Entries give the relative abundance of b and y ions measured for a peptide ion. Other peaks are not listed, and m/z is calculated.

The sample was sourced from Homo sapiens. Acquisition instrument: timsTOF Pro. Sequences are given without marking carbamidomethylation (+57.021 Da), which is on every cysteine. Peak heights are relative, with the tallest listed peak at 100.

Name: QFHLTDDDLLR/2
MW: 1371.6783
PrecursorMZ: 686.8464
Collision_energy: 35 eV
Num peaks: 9
401.287 91 y3
413.193 51 b3
516.314 63 y4
627.325 56 b5
631.341 71 y5
746.368 93 y6
847.416 93 y7
960.500 100 y8
972.406 52 b8

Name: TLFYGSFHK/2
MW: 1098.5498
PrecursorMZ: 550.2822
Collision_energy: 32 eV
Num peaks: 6
284.172 100 y2
362.207 83 b3
575.294 65 y5
669.324 68 b6
738.357 61 y6
885.425 41 y7

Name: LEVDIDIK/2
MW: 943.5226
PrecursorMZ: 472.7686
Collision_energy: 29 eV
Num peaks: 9
243.134 99 b2
260.197 96 y2
375.224 66 y3
457.229 96 b4
488.308 66 y4
603.335 64 y5
685.340 36 b6
702.403 100 y6
831.446 37 y7

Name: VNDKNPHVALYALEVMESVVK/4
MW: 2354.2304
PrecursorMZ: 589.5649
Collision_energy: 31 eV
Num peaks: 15
432.282 46 y4
452.735 13 b8^2
488.254 85 b9^2
544.796 74 b10^2
561.324 32 y5
571.283 46 b5
626.328 57 b11^2
661.846 53 b12^2
692.365 12 y6
718.388 53 b13^2
791.433 14 y7
892.984 100 y16^2
920.476 38 y8
975.501 26 b9
1088.585 44 b10

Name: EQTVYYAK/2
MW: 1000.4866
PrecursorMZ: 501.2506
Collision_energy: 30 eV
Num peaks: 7
218.150 47 y2
359.156 46 b3
381.213 93 y3
544.277 100 y4
621.288 51 b5
643.345 54 y5
744.393 57 y6

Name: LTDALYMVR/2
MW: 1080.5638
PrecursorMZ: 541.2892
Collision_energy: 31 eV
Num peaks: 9
274.187 44 y2
330.166 42 b3
401.203 22 b4
405.228 100 y3
568.291 89 y4
681.375 37 y5
752.412 26 y6
867.439 87 y7
968.487 74 y8